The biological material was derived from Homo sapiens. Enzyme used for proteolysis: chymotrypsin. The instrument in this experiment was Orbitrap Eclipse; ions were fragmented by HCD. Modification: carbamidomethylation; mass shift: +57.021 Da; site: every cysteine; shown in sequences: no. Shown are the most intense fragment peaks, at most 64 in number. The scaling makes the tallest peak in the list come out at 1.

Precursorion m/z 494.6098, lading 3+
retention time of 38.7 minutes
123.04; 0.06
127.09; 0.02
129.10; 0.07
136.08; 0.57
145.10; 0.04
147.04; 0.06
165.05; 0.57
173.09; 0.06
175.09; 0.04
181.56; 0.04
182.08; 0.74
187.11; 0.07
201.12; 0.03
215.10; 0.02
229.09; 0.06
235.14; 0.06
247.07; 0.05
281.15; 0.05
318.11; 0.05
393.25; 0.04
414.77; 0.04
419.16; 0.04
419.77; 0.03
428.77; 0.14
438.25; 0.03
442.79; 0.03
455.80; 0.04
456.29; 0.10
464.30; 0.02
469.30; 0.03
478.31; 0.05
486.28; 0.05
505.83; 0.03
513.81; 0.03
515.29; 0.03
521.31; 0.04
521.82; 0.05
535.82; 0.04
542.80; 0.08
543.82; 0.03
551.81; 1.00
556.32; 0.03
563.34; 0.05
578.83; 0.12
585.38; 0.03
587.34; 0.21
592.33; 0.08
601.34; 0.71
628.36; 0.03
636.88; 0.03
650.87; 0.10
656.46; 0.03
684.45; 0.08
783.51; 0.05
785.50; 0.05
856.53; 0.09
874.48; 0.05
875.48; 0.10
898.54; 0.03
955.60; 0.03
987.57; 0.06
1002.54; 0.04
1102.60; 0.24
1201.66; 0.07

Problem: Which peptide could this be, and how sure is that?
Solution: AKRKTVTAMDVVY, near certain

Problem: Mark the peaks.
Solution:
- 182.08: y1
- 281.15: y2
- 585.38: b5
- 684.45: b6
- 785.50: b7
- 393.25: b7^2
- 856.53: b8
- 428.77: b8^2
- 987.57: b9
- 1102.60: b10
- 551.81: b10^2
- 1201.66: b11
- 601.34: b11^2
- 650.87: b12^2
- 419.77: b8-H2O^2
- 542.80: b10-H2O^2
- 592.33: b11-H2O^2
- 656.46: a6
- 145.10: internal TA-CO
- 173.09: internal TA
- 187.11: internal DV-CO
- 201.12: internal TV
- 215.10: internal DV
- 247.07: internal MD
- 318.11: internal AMD
- 419.16: internal TAMD
- 136.08: Imm-Y

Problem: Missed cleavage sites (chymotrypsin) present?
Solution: No missed cleavages.

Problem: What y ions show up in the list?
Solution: y1 and y2.

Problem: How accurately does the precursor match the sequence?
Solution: The m/z calculates to 494.6097, so the error is +0.3 ppm.